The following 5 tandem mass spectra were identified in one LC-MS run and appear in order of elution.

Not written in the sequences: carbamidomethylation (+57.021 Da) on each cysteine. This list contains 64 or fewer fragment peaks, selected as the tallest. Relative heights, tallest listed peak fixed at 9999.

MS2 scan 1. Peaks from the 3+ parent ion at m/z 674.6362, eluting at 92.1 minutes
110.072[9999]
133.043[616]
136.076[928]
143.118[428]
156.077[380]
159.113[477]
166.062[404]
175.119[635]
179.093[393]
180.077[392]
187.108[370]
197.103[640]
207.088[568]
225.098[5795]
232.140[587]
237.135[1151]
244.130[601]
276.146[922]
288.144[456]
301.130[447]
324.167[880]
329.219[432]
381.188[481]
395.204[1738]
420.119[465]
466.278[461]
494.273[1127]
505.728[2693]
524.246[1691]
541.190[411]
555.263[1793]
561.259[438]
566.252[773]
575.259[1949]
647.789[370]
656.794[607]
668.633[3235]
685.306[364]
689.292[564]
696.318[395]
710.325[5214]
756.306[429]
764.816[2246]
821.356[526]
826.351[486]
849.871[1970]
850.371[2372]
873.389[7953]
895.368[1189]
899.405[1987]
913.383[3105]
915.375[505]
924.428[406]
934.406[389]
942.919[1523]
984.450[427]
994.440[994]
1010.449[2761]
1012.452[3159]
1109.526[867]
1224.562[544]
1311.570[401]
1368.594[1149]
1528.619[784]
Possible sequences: {"HSVGICGSDVHYWEYGR": "almost certain"}
Molecular formula: C89H124N26O27S | Monoisotopic mass: 2020.8850 Da | Error: +0.9 ppm | Explained intensity: 91% | Source protein: Sorbitol dehydrogenase (SORD, Q00796)
Annotated peaks:
| m/z | ion |
|---|---|
| 110.07 | immonium H |
| 133.04 | immonium C(cam) |
| 136.08 | immonium Y |
| 159.11 | int(SV-CO) |
| 175.12 | y1 |
| 187.11 | int(SV) |
| 197.10 | a2 |
| 207.09 | b2-H2O |
| 225.10 | b2 |
| 232.14 | y2 |
| 237.14 | int(VH) |
| 244.13 | int(SVG) |
| 301.13 | int(HY) |
| 324.17 | b3 |
| 381.19 | b4 |
| 395.20 | y3 |
| 420.12 | int(CGSD) |
| 466.28 | a5 |
| 494.27 | b5 |
| 505.73 | y7++ |
| 524.25 | y4 |
| 555.26 | y8++ |
| 566.25 | b11-H2O++ |
| 575.26 | b11++ |
| 647.79 | b12-H2O++ |
| 656.79 | b12++ |
| 668.63 | precursor-H2O+++ |
| 710.33 | y5 |
| 756.31 | y12-NH3++ |
| 764.82 | y12++ |
| 821.36 | y13++ |
| 849.87 | y14++ |
| 850.37 | y14++ 13C |
| 873.39 | y6 |
| 895.37 | b9-H2O |
| 899.41 | y15++ |
| 913.38 | b9 |
| 934.41 | y16-NH3++ |
| 942.92 | y16++ |
| 994.44 | b10-H2O |
| 1010.45 | y7 |
| 1012.45 | b10 |
| 1109.53 | y8 |
| 1311.57 | y10 |
| 1368.59 | y11 |
| 1528.62 | y12 |

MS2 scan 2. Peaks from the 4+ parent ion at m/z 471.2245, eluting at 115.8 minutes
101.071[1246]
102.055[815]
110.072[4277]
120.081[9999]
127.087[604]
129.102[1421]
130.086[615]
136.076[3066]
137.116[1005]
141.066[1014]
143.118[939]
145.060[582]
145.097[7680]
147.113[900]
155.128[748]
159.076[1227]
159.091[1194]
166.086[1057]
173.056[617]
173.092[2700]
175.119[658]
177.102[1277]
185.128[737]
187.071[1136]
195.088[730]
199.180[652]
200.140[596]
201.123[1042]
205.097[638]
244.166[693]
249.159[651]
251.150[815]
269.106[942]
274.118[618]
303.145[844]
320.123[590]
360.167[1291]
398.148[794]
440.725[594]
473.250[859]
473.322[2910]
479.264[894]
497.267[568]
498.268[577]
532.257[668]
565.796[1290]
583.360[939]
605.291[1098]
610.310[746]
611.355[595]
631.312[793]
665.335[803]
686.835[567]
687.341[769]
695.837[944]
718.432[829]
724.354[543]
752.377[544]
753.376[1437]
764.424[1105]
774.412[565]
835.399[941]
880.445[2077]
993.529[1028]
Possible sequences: {"TADGFEMHIGVNHLGHF": "almost certain"}
Molecular formula: C84H120N24O24S | Monoisotopic mass: 1880.8628 Da | Error: +3.2 ppm | Explained intensity: 61% | Source protein: Retinol dehydrogenase 11 (RDH11, Q8TC12)
Annotated peaks:
| m/z | ion |
|---|---|
| 102.06 | immonium E |
| 110.07 | immonium H |
| 120.08 | immonium F |
| 145.06 | int(DG-CO) |
| 145.10 | a2 |
| 159.08 | int(AD-CO) |
| 166.09 | y1 |
| 173.06 | int(DG) |
| 173.09 | b2 |
| 177.10 | int(GF-CO) |
| 187.07 | int(AD) |
| 195.09 | int(GH) |
| 205.10 | int(GF) |
| 251.15 | int(HI) |
| 269.11 | int(MH) |
| 303.15 | y2 |
| 320.12 | int(DGF) |
| 360.17 | y3 |
| 398.15 | int(EMH) |
| 440.73 | y8++ |
| 473.25 | y4 |
| 497.27 | y9++ |
| 532.26 | y14+++ |
| 565.80 | y10++ |
| 610.31 | y5 |
| 631.31 | y11++ |
| 686.84 | y12-H2O++ |
| 687.34 | y12-H2O++ 13C |
| 695.84 | y12++ |
| 724.35 | y6 |
| 880.45 | y8 |
| 993.53 | y9 |

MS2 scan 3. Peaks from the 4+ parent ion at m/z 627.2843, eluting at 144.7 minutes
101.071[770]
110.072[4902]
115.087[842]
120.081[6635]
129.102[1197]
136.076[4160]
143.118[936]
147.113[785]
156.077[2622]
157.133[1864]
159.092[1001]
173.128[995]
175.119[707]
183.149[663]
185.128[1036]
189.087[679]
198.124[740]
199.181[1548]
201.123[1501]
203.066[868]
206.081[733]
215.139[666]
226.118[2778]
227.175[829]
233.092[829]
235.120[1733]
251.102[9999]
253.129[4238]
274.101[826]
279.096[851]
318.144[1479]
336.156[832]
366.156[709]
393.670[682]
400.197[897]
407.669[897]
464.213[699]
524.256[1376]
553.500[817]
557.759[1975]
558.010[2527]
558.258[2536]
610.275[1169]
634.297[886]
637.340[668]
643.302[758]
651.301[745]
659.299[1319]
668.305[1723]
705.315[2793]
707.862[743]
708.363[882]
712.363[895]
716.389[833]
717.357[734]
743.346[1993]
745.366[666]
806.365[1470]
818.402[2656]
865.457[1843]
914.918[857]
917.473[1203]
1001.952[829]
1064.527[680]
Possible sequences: {"DYPQYCQHLASISHFMQFPH": "highly likely"}
Molecular formula: C114H156N30O31S2 | Monoisotopic mass: 2505.0994 Da | Error: +3.5 ppm | Explained intensity: 63% | Source protein: CCR4-NOT transcription complex subunit 1 (CNOT1, A5YKK6)
Annotated peaks:
| m/z | ion |
|---|---|
| 101.07 | immonium Q |
| 110.07 | immonium H |
| 120.08 | immonium F |
| 136.08 | immonium Y |
| 156.08 | y1 |
| 157.13 | int(LA-CO) |
| 173.13 | int(SI-CO) |
| 185.13 | int(LA) |
| 198.12 | int(PQ-CO) |
| 201.12 | int(SI) |
| 226.12 | int(PQ) |
| 235.12 | y2-H2O |
| 251.10 | a2 |
| 253.13 | y2 |
| 279.10 | b2 |
| 400.20 | y3 |
| 557.76 | y18++++ |
| 558.01 | y18++++ 13C |
| 558.26 | y18++++ 13C2 |
| 651.30 | y11++ |
| 659.30 | y5 |
| 668.31 | y16+++ |
| 707.86 | y12++ |
| 708.36 | y12++ 13C |
| 743.35 | y18+++ |
| 806.37 | y6 |
| 1001.95 | y16++ |

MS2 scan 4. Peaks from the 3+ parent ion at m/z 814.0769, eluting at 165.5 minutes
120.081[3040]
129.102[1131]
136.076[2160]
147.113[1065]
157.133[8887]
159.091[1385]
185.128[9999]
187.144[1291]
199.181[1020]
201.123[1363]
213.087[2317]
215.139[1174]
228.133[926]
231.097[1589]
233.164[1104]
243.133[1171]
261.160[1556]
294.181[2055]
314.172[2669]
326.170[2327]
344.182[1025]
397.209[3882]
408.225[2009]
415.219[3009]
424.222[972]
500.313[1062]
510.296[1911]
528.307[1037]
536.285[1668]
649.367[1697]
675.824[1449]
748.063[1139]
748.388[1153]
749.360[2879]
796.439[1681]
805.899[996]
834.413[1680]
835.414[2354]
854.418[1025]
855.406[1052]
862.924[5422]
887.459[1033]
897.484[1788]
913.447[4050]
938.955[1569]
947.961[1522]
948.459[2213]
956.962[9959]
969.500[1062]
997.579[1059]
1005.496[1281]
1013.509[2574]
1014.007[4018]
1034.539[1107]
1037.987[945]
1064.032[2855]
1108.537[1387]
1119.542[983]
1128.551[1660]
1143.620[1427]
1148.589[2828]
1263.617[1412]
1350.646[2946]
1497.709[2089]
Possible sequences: {"ALETLSTGGLFSDGGHTFLQNFK": "almost certain"}
Molecular formula: C110H166N28O35 | Monoisotopic mass: 2439.2070 Da | Error: +0.7 ppm | Explained intensity: 84% | Source protein: Fatty-acid amide hydrolase 1 (FAAH, O00519)
Annotated peaks:
| m/z | ion |
|---|---|
| 120.08 | immonium F |
| 129.10 | y1-H2O |
| 147.11 | y1 |
| 157.13 | a2 |
| 185.13 | b2 |
| 187.14 | int(TL-CO) |
| 201.12 | int(LS) |
| 213.09 | int(ET-H2O) |
| 215.14 | int(TL) |
| 228.13 | int(GGL) |
| 231.10 | int(ET) |
| 233.16 | int(LF-CO) |
| 243.13 | int(LE) |
| 261.16 | int(LF) |
| 294.18 | y2 |
| 314.17 | b3 |
| 326.17 | int(LET-H2O) |
| 344.18 | int(LET) |
| 397.21 | b4-H2O |
| 408.23 | y3 |
| 415.22 | b4 |
| 510.30 | b5-H2O |
| 528.31 | b5 |
| 536.29 | y4 |
| 649.37 | y5 |
| 675.82 | y12++ |
| 749.36 | y13++ |
| 796.44 | y6 |
| 805.90 | y14++ |
| 834.41 | y15++ |
| 854.42 | y16-NH3++ |
| 862.92 | y16++ |
| 897.48 | y7 |
| 913.45 | y17++ |
| 947.96 | y18-H2O++ |
| 948.46 | y18-NH3++ |
| 956.96 | y18++ |
| 1013.51 | y19++ |
| 1014.01 | y19++ 13C |
| 1034.54 | y8 |
| 1064.03 | y20++ |
| 1119.54 | y21-H2O++ |
| 1128.55 | y21++ |
| 1148.59 | y10 |
| 1263.62 | y11 |
| 1350.65 | y12 |
| 1497.71 | y13 |

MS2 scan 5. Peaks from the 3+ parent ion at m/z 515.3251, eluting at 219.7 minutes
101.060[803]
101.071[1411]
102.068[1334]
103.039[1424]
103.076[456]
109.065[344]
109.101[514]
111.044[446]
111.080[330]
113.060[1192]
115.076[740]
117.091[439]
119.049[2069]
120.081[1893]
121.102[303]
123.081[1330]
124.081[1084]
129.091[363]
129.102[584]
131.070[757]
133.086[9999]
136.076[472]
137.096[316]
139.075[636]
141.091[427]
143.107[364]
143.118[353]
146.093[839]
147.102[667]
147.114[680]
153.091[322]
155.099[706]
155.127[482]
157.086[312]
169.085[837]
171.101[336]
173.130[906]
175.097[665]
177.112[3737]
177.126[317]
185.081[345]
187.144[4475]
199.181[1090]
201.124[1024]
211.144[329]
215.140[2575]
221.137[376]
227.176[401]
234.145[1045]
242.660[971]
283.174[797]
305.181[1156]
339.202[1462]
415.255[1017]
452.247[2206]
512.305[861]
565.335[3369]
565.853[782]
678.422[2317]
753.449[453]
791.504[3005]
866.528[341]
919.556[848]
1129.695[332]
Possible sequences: {"TLVTPLQLLLFASK": "highly likely"}
Molecular formula: C74H126N16O19 | Monoisotopic mass: 1542.9385 Da | Error: +9.7 ppm | Explained intensity: 43% | Source protein: ATP-dependent RNA helicase A (DHX9, Q08211)
Annotated peaks:
| m/z | ion |
|---|---|
| 101.07 | immonium Q |
| 109.07 | y2-NH3++ |
| 120.08 | immonium F |
| 129.10 | y1-H2O |
| 147.11 | y1 |
| 187.14 | a2 |
| 215.14 | b2 |
| 234.15 | y2 |
| 283.17 | y5++ |
| 305.18 | y3 |
| 339.20 | int(PLQ) |
| 415.26 | b4 |
| 452.25 | y4 |
| 512.31 | b5 |
| 565.34 | y5 |
| 678.42 | y6 |
| 753.45 | b7 |
| 791.50 | y7 |
| 866.53 | b8 |
| 919.56 | y8 |
| 1129.70 | y10 |

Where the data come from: Sample origin: Homo sapiens. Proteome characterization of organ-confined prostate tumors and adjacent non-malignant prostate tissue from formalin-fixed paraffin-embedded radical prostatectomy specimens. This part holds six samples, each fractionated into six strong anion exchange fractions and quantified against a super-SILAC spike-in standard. Experimental condition: material: prostate tissue, FFPE radical prostatectomy; extract: whole cell protein extract, FASP digest; method: super-SILAC spike-in, SAX fractionation, Q Exactive. Fragment ions were generated by HCD.